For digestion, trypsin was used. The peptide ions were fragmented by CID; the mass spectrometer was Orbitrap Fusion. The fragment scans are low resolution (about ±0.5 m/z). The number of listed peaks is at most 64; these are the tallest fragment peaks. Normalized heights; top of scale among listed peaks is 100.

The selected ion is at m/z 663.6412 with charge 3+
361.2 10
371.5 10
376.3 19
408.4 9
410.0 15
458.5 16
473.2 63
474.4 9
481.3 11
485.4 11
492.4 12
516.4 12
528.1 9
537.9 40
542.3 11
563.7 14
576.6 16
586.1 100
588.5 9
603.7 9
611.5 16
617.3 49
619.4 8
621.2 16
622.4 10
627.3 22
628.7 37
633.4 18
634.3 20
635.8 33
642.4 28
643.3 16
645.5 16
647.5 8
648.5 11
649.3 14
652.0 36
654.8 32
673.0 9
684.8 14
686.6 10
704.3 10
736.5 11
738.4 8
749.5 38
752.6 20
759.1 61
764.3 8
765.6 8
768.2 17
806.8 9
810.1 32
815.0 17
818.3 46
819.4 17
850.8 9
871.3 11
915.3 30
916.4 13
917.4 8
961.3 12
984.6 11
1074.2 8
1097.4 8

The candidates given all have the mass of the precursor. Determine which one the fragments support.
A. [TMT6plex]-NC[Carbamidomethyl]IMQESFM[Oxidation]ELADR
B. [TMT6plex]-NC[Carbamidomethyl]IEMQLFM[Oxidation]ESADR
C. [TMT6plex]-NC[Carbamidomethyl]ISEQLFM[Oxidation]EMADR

Option C, [TMT6plex]-NC[Carbamidomethyl]ISEQLFM[Oxidation]EMADR. b and y ions with a match: 8 for A, 7 for B and 12 for C.

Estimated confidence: very strong, 99%
Assignments:
y3	361.2
y5	621.2
y6	768.2
y7	915.3
y7++	458.5
b3	617.3
b4	704.3
b6	961.3
b7++	537.9
b8++	611.5
b9++	684.8
b10++	749.5
y7 iso1	916.4